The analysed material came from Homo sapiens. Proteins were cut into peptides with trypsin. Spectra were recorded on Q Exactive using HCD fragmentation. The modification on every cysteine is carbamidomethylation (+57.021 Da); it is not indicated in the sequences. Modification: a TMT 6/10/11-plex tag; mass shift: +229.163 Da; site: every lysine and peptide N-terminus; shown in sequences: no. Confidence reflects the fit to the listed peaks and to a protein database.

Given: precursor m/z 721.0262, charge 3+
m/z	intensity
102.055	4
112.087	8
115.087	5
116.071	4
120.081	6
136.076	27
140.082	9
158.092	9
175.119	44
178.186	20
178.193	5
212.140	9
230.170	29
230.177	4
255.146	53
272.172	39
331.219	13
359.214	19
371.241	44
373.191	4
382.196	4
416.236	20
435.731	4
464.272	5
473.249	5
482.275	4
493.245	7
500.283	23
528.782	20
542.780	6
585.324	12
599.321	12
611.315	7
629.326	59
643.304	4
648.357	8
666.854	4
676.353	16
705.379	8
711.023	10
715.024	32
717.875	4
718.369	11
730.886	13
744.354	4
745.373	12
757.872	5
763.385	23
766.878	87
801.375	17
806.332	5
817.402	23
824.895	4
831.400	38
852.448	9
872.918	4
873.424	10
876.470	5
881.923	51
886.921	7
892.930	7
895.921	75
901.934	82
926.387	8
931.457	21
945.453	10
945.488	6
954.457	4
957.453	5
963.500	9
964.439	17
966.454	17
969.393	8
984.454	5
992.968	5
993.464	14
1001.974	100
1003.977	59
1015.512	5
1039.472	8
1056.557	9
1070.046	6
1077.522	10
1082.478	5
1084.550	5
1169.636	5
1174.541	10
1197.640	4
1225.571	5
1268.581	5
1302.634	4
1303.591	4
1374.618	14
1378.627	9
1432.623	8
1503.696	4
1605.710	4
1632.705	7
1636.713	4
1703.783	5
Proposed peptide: not identified
Neutral mass: 2160.057 Da